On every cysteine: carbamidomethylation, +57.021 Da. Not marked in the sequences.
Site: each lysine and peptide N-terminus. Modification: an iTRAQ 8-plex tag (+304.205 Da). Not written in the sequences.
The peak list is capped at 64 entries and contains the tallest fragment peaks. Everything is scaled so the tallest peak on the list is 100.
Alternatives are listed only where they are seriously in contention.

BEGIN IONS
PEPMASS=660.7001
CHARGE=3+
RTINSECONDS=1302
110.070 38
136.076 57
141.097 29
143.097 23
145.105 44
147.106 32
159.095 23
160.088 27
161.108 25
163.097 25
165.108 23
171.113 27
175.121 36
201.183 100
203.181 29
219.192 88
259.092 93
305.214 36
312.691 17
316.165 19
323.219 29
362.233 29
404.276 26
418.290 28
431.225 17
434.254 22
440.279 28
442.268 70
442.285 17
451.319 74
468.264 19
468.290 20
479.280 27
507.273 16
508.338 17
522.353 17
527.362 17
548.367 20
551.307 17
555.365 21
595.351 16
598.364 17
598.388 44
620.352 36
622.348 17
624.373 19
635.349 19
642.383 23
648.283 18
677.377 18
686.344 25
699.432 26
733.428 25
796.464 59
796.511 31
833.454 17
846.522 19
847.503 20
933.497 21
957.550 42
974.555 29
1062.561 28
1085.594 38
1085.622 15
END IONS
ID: HLSLSDQVPTFK (99%)
PTMs: only the fixed ones
Formula: C76[13C]14H146N22[15N]2O25
Monoisotopic mass: 1979.1301 Da
Cleavages seen: 7 of 11
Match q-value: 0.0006
Order not shown by the fragments: L4-Q7, V8-P9
Ion assignments: 451.32 -> y1, 442.27 -> b1, 598.39 -> y2, 110.07 -> H immonium, 1085.59 -> b7, 305.21 -> tag ion, 699.43 -> y3, 642.38 -> b3, 555.37 -> b2, 624.37 -> b3-H2O, 527.36 -> a2, 312.69 -> b3-H2O^2

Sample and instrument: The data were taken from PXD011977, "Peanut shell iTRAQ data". The biological source of the sample is Arachis hypogaea. Protease for the digest: trypsin. Spectra from TripleTOF 5600.